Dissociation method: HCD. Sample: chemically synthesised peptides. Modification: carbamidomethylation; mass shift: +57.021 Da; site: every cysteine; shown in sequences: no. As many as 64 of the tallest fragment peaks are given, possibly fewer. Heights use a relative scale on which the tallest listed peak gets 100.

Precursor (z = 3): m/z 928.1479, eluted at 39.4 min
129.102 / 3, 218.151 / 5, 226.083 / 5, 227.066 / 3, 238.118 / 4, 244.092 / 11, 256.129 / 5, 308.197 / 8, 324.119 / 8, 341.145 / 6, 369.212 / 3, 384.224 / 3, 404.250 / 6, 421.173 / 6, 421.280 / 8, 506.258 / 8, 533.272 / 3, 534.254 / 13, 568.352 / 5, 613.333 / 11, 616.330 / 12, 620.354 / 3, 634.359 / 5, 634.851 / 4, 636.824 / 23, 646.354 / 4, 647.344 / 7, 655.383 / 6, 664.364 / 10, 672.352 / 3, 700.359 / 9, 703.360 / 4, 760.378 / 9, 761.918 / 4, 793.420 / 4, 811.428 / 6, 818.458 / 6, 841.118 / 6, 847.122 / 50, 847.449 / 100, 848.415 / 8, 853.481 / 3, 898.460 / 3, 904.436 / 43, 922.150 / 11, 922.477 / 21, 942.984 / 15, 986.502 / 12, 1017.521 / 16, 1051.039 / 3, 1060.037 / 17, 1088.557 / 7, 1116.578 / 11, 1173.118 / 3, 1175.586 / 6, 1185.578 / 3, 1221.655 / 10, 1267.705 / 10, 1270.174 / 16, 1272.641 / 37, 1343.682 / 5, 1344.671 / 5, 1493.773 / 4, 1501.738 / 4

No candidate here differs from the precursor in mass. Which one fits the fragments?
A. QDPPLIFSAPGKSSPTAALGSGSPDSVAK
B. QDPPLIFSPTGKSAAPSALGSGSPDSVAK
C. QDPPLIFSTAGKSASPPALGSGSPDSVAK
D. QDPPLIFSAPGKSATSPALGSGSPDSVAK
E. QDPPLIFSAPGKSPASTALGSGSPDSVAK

B: QDPPLIFSPTGKSAAPSALGSGSPDSVAK.

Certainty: confident
Peak annotations:
129.102 → y1-H2O
218.151 → y2
226.083 → b2-H2O
227.066 → b2-NH3
238.118 → PTG-H2O internal
244.092 → b2
256.129 → PTG internal
308.197 → PPL internal
324.119 → b3-NH3
341.145 → b3
369.212 → PSAL internal
384.224 → PTGK internal
404.250 → y4
421.173 → b4-NH3
421.280 → PPLI internal
533.272 → b5-H2O
534.254 → b5-NH3
568.352 → PPLIF internal
616.330 → y6
636.824 → y14(2+)
646.354 → b6-H2O
647.344 → b6-NH3
655.383 → PPLIFS internal
664.364 → b6
703.360 → y7
760.378 → y8
793.420 → b7-H2O
811.428 → b7
847.122 → y27(3+)
847.449 → y27(3+) M+1
898.460 → b8
904.436 → y10
922.150 → prec-H2O(3+)
922.477 → prec-NH3(3+)
942.984 → y21(2+)
986.502 → y22(2+)
1017.521 → y11
1051.039 → y23-H2O(2+)
1060.037 → y23(2+)
1088.557 → y12
1116.578 → y24(2+)
1173.118 → y25(2+)
1175.586 → y13
1221.655 → y26(2+)
1270.174 → y27(2+)
1272.641 → y14
1343.682 → y15
1493.773 → b15-NH3
1501.738 → y17